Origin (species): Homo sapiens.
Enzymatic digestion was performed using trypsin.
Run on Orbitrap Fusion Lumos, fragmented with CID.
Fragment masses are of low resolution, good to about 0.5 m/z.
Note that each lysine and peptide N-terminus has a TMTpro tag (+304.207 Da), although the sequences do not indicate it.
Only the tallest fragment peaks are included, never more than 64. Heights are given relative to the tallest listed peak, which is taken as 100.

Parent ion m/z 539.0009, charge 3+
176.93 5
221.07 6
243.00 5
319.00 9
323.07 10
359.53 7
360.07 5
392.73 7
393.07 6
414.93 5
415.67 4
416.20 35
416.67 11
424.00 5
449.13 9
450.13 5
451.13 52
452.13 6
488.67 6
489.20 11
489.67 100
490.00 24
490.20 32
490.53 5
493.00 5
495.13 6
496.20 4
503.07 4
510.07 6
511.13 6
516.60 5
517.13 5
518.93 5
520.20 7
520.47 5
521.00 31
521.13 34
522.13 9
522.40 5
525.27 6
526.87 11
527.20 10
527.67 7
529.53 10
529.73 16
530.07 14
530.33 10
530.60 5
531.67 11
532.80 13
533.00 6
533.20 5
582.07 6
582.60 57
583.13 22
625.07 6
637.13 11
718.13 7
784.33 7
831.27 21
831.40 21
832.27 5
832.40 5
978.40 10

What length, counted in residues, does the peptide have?
Residue count: 8.

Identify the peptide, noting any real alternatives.
NLWIFVSK, 95%

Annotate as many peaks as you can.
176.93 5 ?
221.07 6 ?
243.00 5 ?
319.00 9 y3(2+)
323.07 10 ?
359.53 7 ?
360.07 5 ?
392.73 7 y4(2+)
393.07 6 ?
414.93 5 ?
415.67 4 ?
416.20 35 b4(2+)
416.67 11 ?
424.00 5 ?
449.13 9 y5(2+)
450.13 5 ?
451.13 52 y1
452.13 6 y1 iso1
488.67 6 ?
489.20 11 ?
489.67 100 b5(2+)
490.00 24 ?
490.20 32 ?
490.53 5 ?
493.00 5 ?
495.13 6 ?
496.20 4 ?
503.07 4 ?
510.07 6 ?
511.13 6 ?
516.60 5 ?
517.13 5 ?
518.93 5 ?
520.20 7 y2-18
520.47 5 ?
521.00 31 ?
521.13 34 y2-17
522.13 9 y2-17 iso1
522.40 5 ?
525.27 6 ?
526.87 11 ?
527.20 10 ?
527.67 7 ?
529.53 10 ?
529.73 16 ?
530.07 14 b6-18(2+)
530.33 10 ?
530.60 5 ?
531.67 11 ?
532.80 13 prec-18(3+)
533.00 6 ?
533.20 5 ?
582.07 6 ?
582.60 57 b7(2+)
583.13 22 ?
625.07 6 ?
637.13 11 y3
718.13 7 b3
784.33 7 y4
831.27 21 ?
831.40 21 b4
832.27 5 b4 iso1
832.40 5 ?
978.40 10 b5

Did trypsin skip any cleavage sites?
There are none.

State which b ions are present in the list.
b3, b4, b5 and b7.

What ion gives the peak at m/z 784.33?
m/z 784.33 is labelled y4, which refers to the last 4 residues (FVSK), charge 1+.

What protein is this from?
Chromodomain-helicase-DNA-binding protein 1 (CHD1, O14646), residues 1477 to 1484 (not unique: other genes encoding it, 1).